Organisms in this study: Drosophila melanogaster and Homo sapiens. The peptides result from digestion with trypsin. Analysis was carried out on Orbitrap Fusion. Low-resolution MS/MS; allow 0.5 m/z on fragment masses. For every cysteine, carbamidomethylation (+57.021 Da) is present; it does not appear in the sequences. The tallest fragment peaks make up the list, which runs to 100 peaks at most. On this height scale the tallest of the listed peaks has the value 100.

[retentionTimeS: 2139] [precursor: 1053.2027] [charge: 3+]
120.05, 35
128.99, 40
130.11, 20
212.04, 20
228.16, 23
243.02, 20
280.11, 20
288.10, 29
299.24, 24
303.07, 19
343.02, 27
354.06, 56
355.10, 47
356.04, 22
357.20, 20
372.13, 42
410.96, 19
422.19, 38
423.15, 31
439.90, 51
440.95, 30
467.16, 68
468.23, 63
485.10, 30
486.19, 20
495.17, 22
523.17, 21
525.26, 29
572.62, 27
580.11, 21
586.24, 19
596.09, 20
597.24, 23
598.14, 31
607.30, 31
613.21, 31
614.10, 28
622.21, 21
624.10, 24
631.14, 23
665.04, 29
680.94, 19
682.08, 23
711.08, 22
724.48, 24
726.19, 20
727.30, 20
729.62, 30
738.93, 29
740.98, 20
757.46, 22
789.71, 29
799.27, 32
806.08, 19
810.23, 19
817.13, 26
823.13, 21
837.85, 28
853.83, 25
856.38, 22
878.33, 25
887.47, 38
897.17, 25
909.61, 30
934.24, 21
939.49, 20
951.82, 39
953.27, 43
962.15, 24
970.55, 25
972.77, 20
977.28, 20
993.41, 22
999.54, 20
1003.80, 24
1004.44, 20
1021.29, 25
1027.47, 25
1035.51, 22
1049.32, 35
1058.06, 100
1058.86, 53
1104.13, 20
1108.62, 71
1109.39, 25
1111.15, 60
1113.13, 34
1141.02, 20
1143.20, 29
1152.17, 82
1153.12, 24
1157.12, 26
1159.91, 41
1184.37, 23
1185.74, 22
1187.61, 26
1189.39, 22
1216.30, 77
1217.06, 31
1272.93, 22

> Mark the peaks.
607.30: y5+; 1035.51: y9+; 823.13: y15++; 887.47: y16++; 953.27: y17++; 1058.06: y19++; 1108.62: y20++; 1152.17: y21++; 1187.61: y22++; 1216.30: y23++; 1272.93: y24++; 372.13: b4+; 485.10: b5+; 727.30: b7+; 757.46: b15++; 993.41: b20++; 597.24: b6-NH3+; 354.06: b4-H2O+ or y6++; 120.05: F immonium

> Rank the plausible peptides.
EGANLELGASTPLMEASQEGHTDLVSFLLK
Confidence: highly likely

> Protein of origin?
Ankyrin repeat and KH domain-containing protein mask (mask, Q9VCA8, Drosophila melanogaster), residues 874 to 903; it is shared, with other genes numbering 1.

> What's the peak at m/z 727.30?
Identity of m/z 727.30: b7+ - the first 7 residues (EGANLEL), charge 1+.

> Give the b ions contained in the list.
b4, b5, b7, b15 and b20.

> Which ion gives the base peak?
Peak m/z 1058.06 -> y19++: the last 19 residues (PLMEASQEGHTDLVSFLLK), charge 2+.